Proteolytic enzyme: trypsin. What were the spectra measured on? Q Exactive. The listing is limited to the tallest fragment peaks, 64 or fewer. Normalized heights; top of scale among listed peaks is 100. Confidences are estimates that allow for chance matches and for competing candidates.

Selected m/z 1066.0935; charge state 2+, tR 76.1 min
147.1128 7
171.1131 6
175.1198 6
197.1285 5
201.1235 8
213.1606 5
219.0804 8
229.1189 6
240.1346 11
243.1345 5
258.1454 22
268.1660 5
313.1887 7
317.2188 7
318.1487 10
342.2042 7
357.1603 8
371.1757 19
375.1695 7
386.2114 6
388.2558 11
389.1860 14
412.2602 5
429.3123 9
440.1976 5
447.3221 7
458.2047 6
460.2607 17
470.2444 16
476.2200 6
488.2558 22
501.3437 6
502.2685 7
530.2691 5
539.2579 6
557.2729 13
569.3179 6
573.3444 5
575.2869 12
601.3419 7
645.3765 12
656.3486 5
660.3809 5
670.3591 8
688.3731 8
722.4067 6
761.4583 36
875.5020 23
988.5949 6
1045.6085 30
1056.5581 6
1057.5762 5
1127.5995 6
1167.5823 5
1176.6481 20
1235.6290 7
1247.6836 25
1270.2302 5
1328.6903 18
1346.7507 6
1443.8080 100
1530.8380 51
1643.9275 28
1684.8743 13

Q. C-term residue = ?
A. The residue is lysine (K).

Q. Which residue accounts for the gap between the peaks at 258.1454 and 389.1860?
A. Observed difference: 131.0406. Matching residue: methionine (M). Residue mass: 131.0405.

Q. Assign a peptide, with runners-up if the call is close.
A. GLSMVLSPVAMGINPYLAGIK - 0.90

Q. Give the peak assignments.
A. 147.11 = y1 +K; 317.22 = y3 +GI; 388.26 = y4 +A; 501.34 = y5 +L; 761.46 = y7 +PY; 875.50 = y8 +N; 988.59 = y9 +I; 1045.61 = y10 +G; 1176.65 = y11 +M; 1247.68 = y12 +A; 1346.75 = y13 +V; 1443.81 = y14 +P; 722.41 = y14++; 1530.84 = y15 +S; 1643.93 = y16 +L; 171.11 = b2 +GL; 258.15 = b3 +S; 389.19 = b4 +M; 488.26 = b5 +V; 601.34 = b6 +L; 688.37 = b7 +S; 240.13 = b3-H2O; 371.18 = b4-H2O; 470.24 = b5-H2O; 670.36 = b7-H2O; 460.26 = a5; 573.34 = a6; 660.38 = a7; 1057.58 = precursor-NH3++; 197.13 = int(PV); 201.12 = int(LS); 213.16 = int(VL); 219.08 = int(SM); 268.17 = int(PVA); 318.15 = int(SMV); 375.17 = int(NPY); 502.27 = int(PYLAG); 569.32 = int(PVAMGI)

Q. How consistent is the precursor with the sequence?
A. By calculation the m/z is 1066.0863, which means an error of +6.7 ppm.

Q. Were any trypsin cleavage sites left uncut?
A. None.

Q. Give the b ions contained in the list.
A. b2, b3, b4, b5, b6 and b7.

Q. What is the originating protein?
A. Aminodeoxychorismate lyase (pabC, A0A6L9JIY1), residues 120 to 140.